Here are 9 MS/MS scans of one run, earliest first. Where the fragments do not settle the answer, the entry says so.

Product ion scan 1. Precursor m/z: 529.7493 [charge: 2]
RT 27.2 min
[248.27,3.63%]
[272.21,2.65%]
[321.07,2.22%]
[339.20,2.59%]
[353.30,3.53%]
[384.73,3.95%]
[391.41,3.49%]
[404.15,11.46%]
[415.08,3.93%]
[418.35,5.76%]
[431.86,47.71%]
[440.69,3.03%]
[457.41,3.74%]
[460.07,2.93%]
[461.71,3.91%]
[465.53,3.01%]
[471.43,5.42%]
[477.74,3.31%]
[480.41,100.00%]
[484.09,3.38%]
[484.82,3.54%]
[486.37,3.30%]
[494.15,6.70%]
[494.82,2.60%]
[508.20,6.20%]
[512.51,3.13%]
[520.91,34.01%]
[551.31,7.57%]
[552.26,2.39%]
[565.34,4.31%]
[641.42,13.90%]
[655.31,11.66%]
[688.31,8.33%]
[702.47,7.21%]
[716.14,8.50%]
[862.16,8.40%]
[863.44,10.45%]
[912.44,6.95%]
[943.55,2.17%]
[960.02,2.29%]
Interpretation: VPC(+57.02)HFPC(+71.04)K [75%]; something unlisted [25%]
Measured neutral mass: 1057.484 Da
Ions assigned:
[248.27,3.63%] <n/a>
[272.21,2.65%] <n/a>
[321.07,2.22%] <y2>
[339.20,2.59%] <b3-H2O>
[353.30,3.53%] <n/a>
[384.73,3.95%] <n/a>
[391.41,3.49%] <n/a>
[404.15,11.46%] <n/a>
[415.08,3.93%] <n/a>
[418.35,5.76%] <y3>
[431.86,47.71%] <y6++>
[440.69,3.03%] <n/a>
[457.41,3.74%] <n/a>
[460.07,2.93%] <n/a>
[461.71,3.91%] <n/a>
[465.53,3.01%] <n/a>
[471.43,5.42%] <n/a>
[477.74,3.31%] <n/a>
[480.41,100.00%] <y7++>
[484.09,3.38%] <n/a>
[484.82,3.54%] <n/a>
[486.37,3.30%] <n/a>
[494.15,6.70%] <b4>
[494.82,2.60%] <n/a>
[508.20,6.20%] <n/a>
[512.51,3.13%] <n/a>
[520.91,34.01%] <precursor-H2O++>
[551.31,7.57%] <n/a>
[552.26,2.39%] <n/a>
[565.34,4.31%] <y4>
[641.42,13.90%] <b5>
[655.31,11.66%] <n/a>
[688.31,8.33%] <n/a>
[702.47,7.21%] <y5>
[716.14,8.50%] <n/a>
[862.16,8.40%] <y6>
[863.44,10.45%] <n/a>
[912.44,6.95%] <b7>
[943.55,2.17%] <n/a>
[960.02,2.29%] <n/a>

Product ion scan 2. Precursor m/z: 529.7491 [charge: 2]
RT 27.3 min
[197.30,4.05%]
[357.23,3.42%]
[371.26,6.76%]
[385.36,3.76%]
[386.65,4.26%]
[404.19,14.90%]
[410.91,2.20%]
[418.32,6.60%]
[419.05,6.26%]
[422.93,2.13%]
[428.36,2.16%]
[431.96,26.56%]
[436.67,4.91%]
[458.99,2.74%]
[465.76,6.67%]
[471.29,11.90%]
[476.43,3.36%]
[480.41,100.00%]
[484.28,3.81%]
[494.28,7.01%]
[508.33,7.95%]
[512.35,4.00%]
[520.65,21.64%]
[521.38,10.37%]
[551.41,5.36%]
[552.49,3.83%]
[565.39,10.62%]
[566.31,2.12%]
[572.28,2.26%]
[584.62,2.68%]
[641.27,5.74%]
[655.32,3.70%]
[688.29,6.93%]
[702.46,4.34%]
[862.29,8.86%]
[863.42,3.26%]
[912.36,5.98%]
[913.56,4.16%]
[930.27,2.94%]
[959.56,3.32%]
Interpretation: VPC(+71.04)HFPC(+57.02)K [90%]
PTMs: propionamide on C3 and carbamidomethylation on C7
Calculated monoisotopic mass: 1057.4837 Da
Bond coverage: 6 of 7
From protein: Polymeric immunoglobulin receptor (PIGR, P01833)
Measured neutral mass: 1057.484 Da
Order taken from the database: P6-C7
Ions assigned:
[197.30,4.05%] <b2>
[357.23,3.42%] <n/a>
[371.26,6.76%] <b3>
[385.36,3.76%] <n/a>
[386.65,4.26%] <n/a>
[404.19,14.90%] <y3>
[410.91,2.20%] <n/a>
[418.32,6.60%] <n/a>
[419.05,6.26%] <n/a>
[422.93,2.13%] <n/a>
[428.36,2.16%] <n/a>
[431.96,26.56%] <y6++>
[436.67,4.91%] <n/a>
[458.99,2.74%] <n/a>
[465.76,6.67%] <n/a>
[471.29,11.90%] <n/a>
[476.43,3.36%] <n/a>
[480.41,100.00%] <y7++>
[484.28,3.81%] <n/a>
[494.28,7.01%] <n/a>
[508.33,7.95%] <b4>
[512.35,4.00%] <n/a>
[520.65,21.64%] <precursor-H2O++>
[521.38,10.37%] <n/a>
[551.41,5.36%] <y4>
[552.49,3.83%] <n/a>
[565.39,10.62%] <n/a>
[566.31,2.12%] <n/a>
[572.28,2.26%] <n/a>
[584.62,2.68%] <n/a>
[641.27,5.74%] <n/a>
[655.32,3.70%] <b5>
[688.29,6.93%] <y5>
[702.46,4.34%] <n/a>
[862.29,8.86%] <y6>
[863.42,3.26%] <y6 iso1>
[912.36,5.98%] <b7>
[913.56,4.16%] <n/a>
[930.27,2.94%] <n/a>
[959.56,3.32%] <y7>

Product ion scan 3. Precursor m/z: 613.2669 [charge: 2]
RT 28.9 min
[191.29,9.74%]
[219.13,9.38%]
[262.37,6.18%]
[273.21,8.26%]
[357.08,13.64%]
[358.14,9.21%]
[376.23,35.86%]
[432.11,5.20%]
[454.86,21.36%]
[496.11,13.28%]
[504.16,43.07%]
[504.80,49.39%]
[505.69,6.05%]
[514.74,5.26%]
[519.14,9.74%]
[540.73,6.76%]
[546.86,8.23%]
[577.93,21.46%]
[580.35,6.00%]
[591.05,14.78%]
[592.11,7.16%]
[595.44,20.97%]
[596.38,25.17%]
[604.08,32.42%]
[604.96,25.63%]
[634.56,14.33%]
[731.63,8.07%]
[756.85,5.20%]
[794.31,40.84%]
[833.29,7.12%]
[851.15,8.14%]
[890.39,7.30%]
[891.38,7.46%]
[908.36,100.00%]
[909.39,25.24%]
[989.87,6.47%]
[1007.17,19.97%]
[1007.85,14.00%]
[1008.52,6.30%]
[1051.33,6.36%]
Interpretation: not identified
Measured neutral mass: 1224.519 Da

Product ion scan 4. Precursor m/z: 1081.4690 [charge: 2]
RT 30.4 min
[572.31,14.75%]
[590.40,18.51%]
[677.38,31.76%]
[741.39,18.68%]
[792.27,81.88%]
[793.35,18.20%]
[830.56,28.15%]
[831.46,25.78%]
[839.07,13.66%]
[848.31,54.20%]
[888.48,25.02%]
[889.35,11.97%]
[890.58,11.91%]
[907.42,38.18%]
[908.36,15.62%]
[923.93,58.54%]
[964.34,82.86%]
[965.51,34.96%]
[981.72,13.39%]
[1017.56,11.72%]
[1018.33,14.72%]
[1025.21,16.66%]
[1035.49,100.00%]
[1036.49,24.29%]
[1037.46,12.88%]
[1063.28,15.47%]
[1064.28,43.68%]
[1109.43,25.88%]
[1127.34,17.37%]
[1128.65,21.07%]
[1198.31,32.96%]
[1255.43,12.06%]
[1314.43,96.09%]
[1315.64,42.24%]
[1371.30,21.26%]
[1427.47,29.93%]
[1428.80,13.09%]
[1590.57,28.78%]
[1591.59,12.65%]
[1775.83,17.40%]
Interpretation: LSDAGQYLC(+47.98)QAGDDSNSNKK [90%]
PTMs: trioxidation on C9
Calculated monoisotopic mass: 2160.9230 Da
Bond coverage: 13 of 19
From protein: Polymeric immunoglobulin receptor (PIGR, P01833)
Measured neutral mass: 2160.923 Da
Order taken from the database: G5-Q6, C9-Q10, N16-K20
Ions assigned:
[572.31,14.75%] <b6>
[590.40,18.51%] <y5>
[677.38,31.76%] <y6>
[741.39,18.68%] <n/a>
[792.27,81.88%] <y7>
[793.35,18.20%] <y7 iso1>
[830.56,28.15%] <n/a>
[831.46,25.78%] <n/a>
[839.07,13.66%] <n/a>
[848.31,54.20%] <b8>
[888.48,25.02%] <y16++>
[889.35,11.97%] <n/a>
[890.58,11.91%] <n/a>
[907.42,38.18%] <y8>
[908.36,15.62%] <y8 iso1>
[923.93,58.54%] <y17++>
[964.34,82.86%] <y9>
[965.51,34.96%] <y9 iso1>
[981.72,13.39%] <y18++>
[1017.56,11.72%] <n/a>
[1018.33,14.72%] <y10-NH3>
[1025.21,16.66%] <y19++>
[1035.49,100.00%] <y10>
[1036.49,24.29%] <y10 iso1>
[1037.46,12.88%] <n/a>
[1063.28,15.47%] <n/a>
[1064.28,43.68%] <n/a>
[1109.43,25.88%] <b10-H2O>
[1127.34,17.37%] <b10>
[1128.65,21.07%] <n/a>
[1198.31,32.96%] <b11>
[1255.43,12.06%] <b12>
[1314.43,96.09%] <y12>
[1315.64,42.24%] <n/a>
[1371.30,21.26%] <n/a>
[1427.47,29.93%] <y13>
[1428.80,13.09%] <n/a>
[1590.57,28.78%] <y14>
[1591.59,12.65%] <y14 iso1>
[1775.83,17.40%] <y16>

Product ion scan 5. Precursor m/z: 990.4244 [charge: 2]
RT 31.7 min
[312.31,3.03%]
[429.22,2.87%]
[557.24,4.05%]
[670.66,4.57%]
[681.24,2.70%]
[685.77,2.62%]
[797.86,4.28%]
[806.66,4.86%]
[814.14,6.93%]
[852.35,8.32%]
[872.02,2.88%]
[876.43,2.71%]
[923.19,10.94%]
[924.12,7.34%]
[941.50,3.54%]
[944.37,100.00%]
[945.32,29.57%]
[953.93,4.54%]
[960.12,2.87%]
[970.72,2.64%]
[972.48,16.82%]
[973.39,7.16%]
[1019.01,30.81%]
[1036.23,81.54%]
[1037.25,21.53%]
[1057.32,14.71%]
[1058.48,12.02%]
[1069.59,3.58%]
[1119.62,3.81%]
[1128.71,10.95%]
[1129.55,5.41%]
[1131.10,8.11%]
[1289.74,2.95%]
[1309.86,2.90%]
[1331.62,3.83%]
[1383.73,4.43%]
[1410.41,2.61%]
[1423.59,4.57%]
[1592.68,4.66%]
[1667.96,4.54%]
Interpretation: WNNTGC(+47.98)QALPSQDEGPSK [35%]; something unlisted [65%]
Measured neutral mass: 1978.834 Da
Ions assigned:
[312.31,3.03%] <n/a>
[429.22,2.87%] <n/a>
[557.24,4.05%] <n/a>
[670.66,4.57%] <n/a>
[681.24,2.70%] <n/a>
[685.77,2.62%] <n/a>
[797.86,4.28%] <n/a>
[806.66,4.86%] <n/a>
[814.14,6.93%] <n/a>
[852.35,8.32%] <b7>
[872.02,2.88%] <n/a>
[876.43,2.71%] <n/a>
[923.19,10.94%] <b8>
[924.12,7.34%] <b8 iso1>
[941.50,3.54%] <n/a>
[944.37,100.00%] <y9>
[945.32,29.57%] <y9 iso1>
[953.93,4.54%] <n/a>
[960.12,2.87%] <n/a>
[970.72,2.64%] <n/a>
[972.48,16.82%] <n/a>
[973.39,7.16%] <n/a>
[1019.01,30.81%] <n/a>
[1036.23,81.54%] <b9>
[1037.25,21.53%] <b9 iso1>
[1057.32,14.71%] <y10>
[1058.48,12.02%] <y10 iso1>
[1069.59,3.58%] <n/a>
[1119.62,3.81%] <n/a>
[1128.71,10.95%] <y11>
[1129.55,5.41%] <y11 iso1>
[1131.10,8.11%] <n/a>
[1289.74,2.95%] <n/a>
[1309.86,2.90%] <n/a>
[1331.62,3.83%] <b12-NH3>
[1383.73,4.43%] <n/a>
[1410.41,2.61%] <n/a>
[1423.59,4.57%] <n/a>
[1592.68,4.66%] <b14>
[1667.96,4.54%] <n/a>

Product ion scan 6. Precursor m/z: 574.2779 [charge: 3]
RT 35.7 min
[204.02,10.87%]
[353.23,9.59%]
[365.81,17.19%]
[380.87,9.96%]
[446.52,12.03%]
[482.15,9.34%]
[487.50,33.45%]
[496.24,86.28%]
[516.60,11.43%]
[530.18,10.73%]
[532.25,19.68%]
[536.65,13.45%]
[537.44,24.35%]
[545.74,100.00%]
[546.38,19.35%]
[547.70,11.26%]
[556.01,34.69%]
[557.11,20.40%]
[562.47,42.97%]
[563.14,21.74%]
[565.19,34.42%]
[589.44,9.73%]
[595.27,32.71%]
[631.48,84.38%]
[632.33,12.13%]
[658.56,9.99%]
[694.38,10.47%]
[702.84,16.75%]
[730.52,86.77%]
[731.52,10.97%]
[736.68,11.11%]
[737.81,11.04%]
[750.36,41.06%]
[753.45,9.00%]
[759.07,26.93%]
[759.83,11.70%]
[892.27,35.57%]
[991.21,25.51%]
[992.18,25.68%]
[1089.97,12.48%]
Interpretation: QSSGE(+14.02)NC(+57.02)DVVVNTLGK [20%]; QSSGENC(+57.02)D(+14.02)VVVNTLGK [15%]; something unlisted [65%]
Measured neutral mass: 1719.812 Da
Ions assigned (best match):
[204.02,10.87%] <y2>
[353.23,9.59%] <n/a>
[365.81,17.19%] <y7++>
[380.87,9.96%] <n/a>
[446.52,12.03%] <b8++>
[482.15,9.34%] <n/a>
[487.50,33.45%] <b9-H2O++>
[496.24,86.28%] <b9++>
[516.60,11.43%] <n/a>
[530.18,10.73%] <n/a>
[532.25,19.68%] <y5>
[536.65,13.45%] <b10-H2O++>
[537.44,24.35%] <n/a>
[545.74,100.00%] <b10++>
[546.38,19.35%] <n/a>
[547.70,11.26%] <n/a>
[556.01,34.69%] <n/a>
[557.11,20.40%] <n/a>
[562.47,42.97%] <n/a>
[563.14,21.74%] <n/a>
[565.19,34.42%] <n/a>
[589.44,9.73%] <n/a>
[595.27,32.71%] <b11++>
[631.48,84.38%] <y6>
[632.33,12.13%] <y6 iso1>
[658.56,9.99%] <n/a>
[694.38,10.47%] <n/a>
[702.84,16.75%] <b13++>
[730.52,86.77%] <y7>
[731.52,10.97%] <y7 iso1>
[736.68,11.11%] <n/a>
[737.81,11.04%] <n/a>
[750.36,41.06%] <b14-H2O++>
[753.45,9.00%] <y14++>
[759.07,26.93%] <n/a>
[759.83,11.70%] <n/a>
[892.27,35.57%] <b8>
[991.21,25.51%] <b9>
[992.18,25.68%] <n/a>
[1089.97,12.48%] <n/a>

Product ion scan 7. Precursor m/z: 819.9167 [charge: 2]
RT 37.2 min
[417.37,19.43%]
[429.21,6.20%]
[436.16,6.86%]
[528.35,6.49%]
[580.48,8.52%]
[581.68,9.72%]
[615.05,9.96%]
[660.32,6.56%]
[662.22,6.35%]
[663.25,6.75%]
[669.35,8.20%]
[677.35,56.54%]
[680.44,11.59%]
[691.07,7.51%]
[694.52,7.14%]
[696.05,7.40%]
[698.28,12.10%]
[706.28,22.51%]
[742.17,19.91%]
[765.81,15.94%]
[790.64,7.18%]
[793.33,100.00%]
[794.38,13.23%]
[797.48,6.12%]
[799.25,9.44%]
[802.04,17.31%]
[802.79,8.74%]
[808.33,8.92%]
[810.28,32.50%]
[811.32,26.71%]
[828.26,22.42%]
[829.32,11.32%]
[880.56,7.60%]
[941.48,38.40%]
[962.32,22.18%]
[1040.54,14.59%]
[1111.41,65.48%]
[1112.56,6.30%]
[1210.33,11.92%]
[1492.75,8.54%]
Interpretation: GVAGGSVAVLC(+47.98)PYNRK [90%]
PTMs: trioxidation on C11
Calculated monoisotopic mass: 1637.8195 Da
Bond coverage: 11 of 15
From protein: Polymeric immunoglobulin receptor (PIGR, P01833)
Measured neutral mass: 1637.819 Da
Order taken from the database: G1-V2, G4-S6, N14-R15
Ions assigned:
[417.37,19.43%] <y3>
[429.21,6.20%] <b6>
[436.16,6.86%] <n/a>
[528.35,6.49%] <b7>
[580.48,8.52%] <y4>
[581.68,9.72%] <n/a>
[615.05,9.96%] <n/a>
[660.32,6.56%] <y5-NH3>
[662.22,6.35%] <n/a>
[663.25,6.75%] <n/a>
[669.35,8.20%] <n/a>
[677.35,56.54%] <y5>
[680.44,11.59%] <b9-H2O>
[691.07,7.51%] <n/a>
[694.52,7.14%] <n/a>
[696.05,7.40%] <n/a>
[698.28,12.10%] <b9>
[706.28,22.51%] <y13++>
[742.17,19.91%] <y14++>
[765.81,15.94%] <n/a>
[790.64,7.18%] <n/a>
[793.33,100.00%] <b10-H2O>
[794.38,13.23%] <b10-H2O iso1>
[797.48,6.12%] <n/a>
[799.25,9.44%] <n/a>
[802.04,17.31%] <n/a>
[802.79,8.74%] <n/a>
[808.33,8.92%] <n/a>
[810.28,32.50%] <n/a>
[811.32,26.71%] <n/a>
[828.26,22.42%] <y6>
[829.32,11.32%] <y6 iso1>
[880.56,7.60%] <n/a>
[941.48,38.40%] <y7>
[962.32,22.18%] <b11>
[1040.54,14.59%] <y8>
[1111.41,65.48%] <y9>
[1112.56,6.30%] <y9 iso1>
[1210.33,11.92%] <y10>
[1492.75,8.54%] <b15>

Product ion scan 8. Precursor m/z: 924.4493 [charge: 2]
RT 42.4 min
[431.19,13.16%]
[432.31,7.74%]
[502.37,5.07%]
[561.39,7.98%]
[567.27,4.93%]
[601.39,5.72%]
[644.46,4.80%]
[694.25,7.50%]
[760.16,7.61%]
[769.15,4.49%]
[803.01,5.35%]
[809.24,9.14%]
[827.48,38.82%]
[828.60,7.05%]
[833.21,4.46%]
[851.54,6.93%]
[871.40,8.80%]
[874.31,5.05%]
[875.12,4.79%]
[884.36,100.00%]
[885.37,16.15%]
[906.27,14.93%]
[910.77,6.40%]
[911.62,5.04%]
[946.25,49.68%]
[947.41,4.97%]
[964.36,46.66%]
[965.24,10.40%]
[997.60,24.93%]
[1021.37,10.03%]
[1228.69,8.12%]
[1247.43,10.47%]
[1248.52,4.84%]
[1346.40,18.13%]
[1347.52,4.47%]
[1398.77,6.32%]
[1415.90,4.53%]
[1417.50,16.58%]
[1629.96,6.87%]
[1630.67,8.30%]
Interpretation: GSVTFHC(+47.98)ALGPEVANVAK [35%]; something unlisted [65%]
Measured neutral mass: 1846.884 Da
Ions assigned:
[431.19,13.16%] <y4>
[432.31,7.74%] <n/a>
[502.37,5.07%] <y5>
[561.39,7.98%] <n/a>
[567.27,4.93%] <n/a>
[601.39,5.72%] <n/a>
[644.46,4.80%] <n/a>
[694.25,7.50%] <n/a>
[760.16,7.61%] <n/a>
[769.15,4.49%] <n/a>
[803.01,5.35%] <y15++>
[809.24,9.14%] <y8-H2O>
[827.48,38.82%] <y8>
[828.60,7.05%] <y8 iso1>
[833.21,4.46%] <b8-H2O>
[851.54,6.93%] <n/a>
[871.40,8.80%] <n/a>
[874.31,5.05%] <n/a>
[875.12,4.79%] <n/a>
[884.36,100.00%] <y9>
[885.37,16.15%] <y9 iso1>
[906.27,14.93%] <n/a>
[910.77,6.40%] <n/a>
[911.62,5.04%] <n/a>
[946.25,49.68%] <b9-H2O>
[947.41,4.97%] <b9-H2O iso1>
[964.36,46.66%] <b9>
[965.24,10.40%] <b9 iso1>
[997.60,24.93%] <y10>
[1021.37,10.03%] <b10>
[1228.69,8.12%] <n/a>
[1247.43,10.47%] <b12>
[1248.52,4.84%] <b12 iso1>
[1346.40,18.13%] <b13>
[1347.52,4.47%] <b13 iso1>
[1398.77,6.32%] <n/a>
[1415.90,4.53%] <n/a>
[1417.50,16.58%] <b14>
[1629.96,6.87%] <n/a>
[1630.67,8.30%] <b16>

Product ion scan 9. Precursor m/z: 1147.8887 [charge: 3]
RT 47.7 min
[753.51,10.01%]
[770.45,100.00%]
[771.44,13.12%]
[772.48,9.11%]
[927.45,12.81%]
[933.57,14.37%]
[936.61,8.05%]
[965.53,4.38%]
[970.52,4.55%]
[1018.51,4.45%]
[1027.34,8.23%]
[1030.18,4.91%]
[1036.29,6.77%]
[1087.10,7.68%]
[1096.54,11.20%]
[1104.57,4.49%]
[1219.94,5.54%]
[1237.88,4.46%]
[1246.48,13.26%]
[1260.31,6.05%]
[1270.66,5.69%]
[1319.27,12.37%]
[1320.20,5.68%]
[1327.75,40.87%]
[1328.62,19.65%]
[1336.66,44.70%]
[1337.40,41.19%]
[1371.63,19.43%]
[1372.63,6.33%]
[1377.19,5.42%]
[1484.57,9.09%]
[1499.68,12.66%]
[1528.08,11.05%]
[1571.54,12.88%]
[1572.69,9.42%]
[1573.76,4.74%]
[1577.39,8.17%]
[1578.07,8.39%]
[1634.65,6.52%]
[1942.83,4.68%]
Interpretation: unidentified
Measured neutral mass: 3440.644 Da

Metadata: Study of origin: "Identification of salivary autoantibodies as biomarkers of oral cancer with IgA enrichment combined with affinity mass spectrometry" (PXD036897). Sampled organism(s): Homo sapiens. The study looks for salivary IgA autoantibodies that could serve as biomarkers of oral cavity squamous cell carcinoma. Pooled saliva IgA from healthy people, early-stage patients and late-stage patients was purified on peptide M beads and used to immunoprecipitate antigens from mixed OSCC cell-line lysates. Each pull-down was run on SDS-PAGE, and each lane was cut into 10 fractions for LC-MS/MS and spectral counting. Sample conditions: run type: fraction series; strain: OECM-1 and SCC4 cell lysate (mixed); material: antigens immunoprecipitated with salivary IgA; treatment: pull-down with pooled salivary IgA (peptide M beads); extract: SDS-PAGE in-gel tryptic digest; fraction: gel slice 04. The protease used was trypsin. MS/MS on LTQ Orbitrap XL, fragmentation by CID. The fragment scans are low resolution (about ±0.5 m/z).